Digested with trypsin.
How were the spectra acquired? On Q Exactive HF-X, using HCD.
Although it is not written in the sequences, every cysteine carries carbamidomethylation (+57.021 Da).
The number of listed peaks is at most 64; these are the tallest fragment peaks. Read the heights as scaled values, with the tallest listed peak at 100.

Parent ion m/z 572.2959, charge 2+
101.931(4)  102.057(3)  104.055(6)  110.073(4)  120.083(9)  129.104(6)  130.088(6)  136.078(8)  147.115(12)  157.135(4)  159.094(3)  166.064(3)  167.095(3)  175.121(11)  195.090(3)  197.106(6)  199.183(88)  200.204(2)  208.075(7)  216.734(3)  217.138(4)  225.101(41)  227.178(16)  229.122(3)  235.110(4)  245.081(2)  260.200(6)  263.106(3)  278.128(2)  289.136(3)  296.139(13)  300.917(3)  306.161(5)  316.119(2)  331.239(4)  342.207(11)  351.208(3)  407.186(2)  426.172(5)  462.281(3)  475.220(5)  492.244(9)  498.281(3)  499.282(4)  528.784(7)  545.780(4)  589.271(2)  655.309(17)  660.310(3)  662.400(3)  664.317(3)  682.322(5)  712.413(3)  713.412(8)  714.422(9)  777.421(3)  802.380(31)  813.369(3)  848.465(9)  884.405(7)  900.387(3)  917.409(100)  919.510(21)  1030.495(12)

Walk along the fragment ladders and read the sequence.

The neutral mass is 1142.577 Da for the 2+ precursor at m/z 572.2959.

y series read C-terminus first; origin at water plus a proton (19.018):
y1 175.121: +156.103 = R
y2 306.161: +131.040 = M
y3 492.244: +186.083 = W
y4 655.309: +163.065 = Y
y5 802.380: +147.071 = F
y6 917.409: +115.029 = D
y7 1030.495: +113.086 = L/I
MH+ exceeds the last y ion by 113.09, corresponding to L/I

From a start of one proton (1.007), the b ions read from the N-terminal end:
b2 227.178: +226.171 = a gap consistent with L/I + L/I
b3 342.207: +115.029 = D

Spectrum assigned to LIDFYWMR (calc. 1142.558 Da). Telling L from I takes more than these masses.

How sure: high, 99%
Ion assignments:
- immonium M, 104.055
- immonium F, 120.083
- immonium Y, 136.078
- immonium W, 159.094
- y1, 175.121
- a2, 199.183
- b2, 227.178
- internal ID, 229.122
- internal DF-CO, 235.110
- internal DF, 263.106
- y2-NH3, 289.136
- y2, 306.161
- b3, 342.207
- internal DFY, 426.172
- y3-NH3, 475.220
- y3, 492.244
- y4, 655.309
- y5, 802.380
- y6-NH3, 900.387
- y6, 917.409
- y7, 1030.495
Another precursor seems to contribute: EDAITLFGFK (2+), giving y1 147.115, b2 245.081, b3 316.119, y3 351.208, y4 498.281, y6 712.413